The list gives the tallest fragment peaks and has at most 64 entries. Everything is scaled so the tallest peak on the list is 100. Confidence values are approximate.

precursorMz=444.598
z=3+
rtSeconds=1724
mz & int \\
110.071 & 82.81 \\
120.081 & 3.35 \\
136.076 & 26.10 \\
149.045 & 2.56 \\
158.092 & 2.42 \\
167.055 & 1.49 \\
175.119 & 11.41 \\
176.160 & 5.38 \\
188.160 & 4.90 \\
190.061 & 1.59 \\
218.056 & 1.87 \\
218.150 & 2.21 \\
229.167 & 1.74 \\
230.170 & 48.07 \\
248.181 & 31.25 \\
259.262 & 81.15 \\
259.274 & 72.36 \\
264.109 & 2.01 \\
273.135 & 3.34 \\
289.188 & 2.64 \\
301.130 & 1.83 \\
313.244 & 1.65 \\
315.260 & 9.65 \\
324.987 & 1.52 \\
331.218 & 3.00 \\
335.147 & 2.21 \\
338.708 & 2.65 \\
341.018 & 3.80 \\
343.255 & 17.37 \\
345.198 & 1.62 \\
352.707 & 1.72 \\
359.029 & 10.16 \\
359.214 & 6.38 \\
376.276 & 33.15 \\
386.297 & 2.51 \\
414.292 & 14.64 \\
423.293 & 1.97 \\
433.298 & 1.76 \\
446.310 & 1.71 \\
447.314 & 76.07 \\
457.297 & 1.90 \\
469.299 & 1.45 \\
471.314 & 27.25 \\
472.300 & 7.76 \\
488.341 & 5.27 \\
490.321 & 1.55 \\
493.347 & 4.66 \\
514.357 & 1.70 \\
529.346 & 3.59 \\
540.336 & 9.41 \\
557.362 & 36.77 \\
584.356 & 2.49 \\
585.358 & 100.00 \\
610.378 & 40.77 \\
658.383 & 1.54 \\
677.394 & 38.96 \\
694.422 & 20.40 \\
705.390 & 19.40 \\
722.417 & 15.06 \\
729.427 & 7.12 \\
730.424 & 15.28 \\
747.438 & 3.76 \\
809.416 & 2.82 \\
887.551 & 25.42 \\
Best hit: [TMT6plex]-LAGNHYAK[TMT6plex]
Confidence in the match: secure, 99%
Alternatives: n/a
Mods: a TMT 6/10/11-plex tag on the N-terminus and a TMT 6/10/11-plex tag on K8
Formula: C55[13C]8H100N14[15N]2O15
Intensity explained: 60%
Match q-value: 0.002
Species: Bacillus subtilis
Observed mass: 1330.772 Da
Stretches of unproven order: none
Peaks accounted for: immonium H 110.071 | immonium Y 136.076 | whole tag 230.170 | internal HY-CO 273.135 | internal HY 301.130 | a1 315.260 | b1 343.255 | b5-H2O^2+ 352.707 | y1 376.276 | a2 386.297 | b2 414.292 | y2 447.314 | b3 471.314 | a4 557.362 | b4 585.358 | y3 610.378 | a5 694.422 | b5-NH3 705.390 | b5 722.417 | y4-H2O 729.427 | y4 747.438

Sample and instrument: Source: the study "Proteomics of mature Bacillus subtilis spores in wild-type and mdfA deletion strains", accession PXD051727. The sample was sourced from Bacillus subtilis PY79. Digest: trypsin. Instrument | Orbitrap Fusion.